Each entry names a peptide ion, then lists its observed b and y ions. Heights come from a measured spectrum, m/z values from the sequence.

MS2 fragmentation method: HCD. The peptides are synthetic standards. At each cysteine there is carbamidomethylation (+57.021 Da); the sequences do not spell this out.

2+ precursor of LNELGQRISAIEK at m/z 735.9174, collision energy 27
147.113: 478 (y1)
228.134: 329 (b2)
276.155: 530 (y2)
357.177: 448 (b3)
389.239: 233 (y3)
470.261: 72 (b4)
547.309: 67 (y5)
557.833: 276 (y10²⁺)
622.354: 264 (y11²⁺)
662.865: 124 (b12²⁺)
679.375: 328 (y12²⁺)
811.442: 73 (b7)
1001.574: 430 (y9)
1011.558: 107 (b9)
1082.595: 432 (b10)
1114.658: 103 (y10)
1195.679: 1000 (b11)
1243.700: 116 (y11)
1324.722: 810 (b12)

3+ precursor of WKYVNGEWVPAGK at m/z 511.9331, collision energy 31
147.113: 45 (y1)
158.094: 4 (b2²⁺)
186.616: 56 (y4²⁺)
204.134: 142 (y2)
236.150: 13 (y5²⁺)
275.171: 96 (y3)
315.182: 22 (b2)
329.190: 26 (y6²⁺)
372.224: 1000 (y4)
374.692: 4 (b6²⁺)
439.214: 14 (b7²⁺)
471.293: 194 (y5)
478.245: 28 (b3)
479.243: 11 (y9²⁺)
532.253: 12 (b8²⁺)
577.313: 32 (b4)
630.314: 8 (b10²⁺)
657.372: 177 (y6)
691.356: 24 (b5)
748.378: 25 (b6)
786.414: 19 (y7)
877.420: 61 (b7)
957.479: 11 (y9)
1056.547: 4 (y10)
1063.500: 31 (b8)
1162.568: 4 (b9)

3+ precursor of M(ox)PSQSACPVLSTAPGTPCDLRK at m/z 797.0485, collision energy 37
147.113: 51 (y1)
245.095: 58 (b2)
303.214: 49 (y2)
394.708: 127 (y6²⁺)
416.298: 520 (y3)
445.232: 42 (y7²⁺)
460.186: 57 (b4)
522.269: 151 (y9²⁺)
531.325: 32 (y4)
547.218: 43 (b5)
618.255: 153 (b6)
691.356: 50 (y5)
778.286: 730 (b7)
788.408: 381 (y6)
889.456: 47 (y7)
946.477: 185 (y8)
974.407: 218 (b9)
1043.530: 1000 (y9)
1114.567: 136 (y10)
1215.615: 76 (y11)
1302.647: 170 (y12)
1415.731: 72 (y13)